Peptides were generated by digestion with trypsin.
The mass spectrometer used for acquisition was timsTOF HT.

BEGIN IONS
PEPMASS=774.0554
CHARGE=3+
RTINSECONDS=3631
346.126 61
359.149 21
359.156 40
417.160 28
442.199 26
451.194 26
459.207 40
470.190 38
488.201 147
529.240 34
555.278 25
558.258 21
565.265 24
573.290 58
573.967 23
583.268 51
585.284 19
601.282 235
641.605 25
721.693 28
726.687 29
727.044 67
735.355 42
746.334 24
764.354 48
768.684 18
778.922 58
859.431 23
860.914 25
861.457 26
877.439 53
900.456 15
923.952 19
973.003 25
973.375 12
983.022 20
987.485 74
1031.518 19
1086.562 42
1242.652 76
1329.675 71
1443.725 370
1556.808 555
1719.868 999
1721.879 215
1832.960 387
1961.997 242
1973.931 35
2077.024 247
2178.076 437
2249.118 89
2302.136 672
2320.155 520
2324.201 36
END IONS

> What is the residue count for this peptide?
21 amino acid residues.

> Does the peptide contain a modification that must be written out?
The answer is no.

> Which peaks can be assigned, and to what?
internal TDE (346.126) | b4 (359.156) | internal ATDE (417.160) | internal TDEI (459.207) | b5-H2O (470.190) | b5 (488.201) | a6 (573.290) | b6-H2O (583.268) | b6 (601.282) | b7-H2O (746.334) | b7 (764.354) | b8-H2O (859.431) | b8 (877.439) | y7 (900.456) | y17-NH3^2+ (973.003) | y8 (987.485) | y9 (1086.562) | y11 (1242.652) | y12 (1329.675) | y13 (1443.725) | y14 (1556.808) | y15 (1719.868) | y16 (1832.960) | y17 (1961.997) | y18 (2077.024) | y19 (2178.076) | y20 (2249.118) | precursor (2320.155)

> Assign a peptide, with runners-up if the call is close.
{"AATDEIYINSGVVSPDEVRER": 0.99}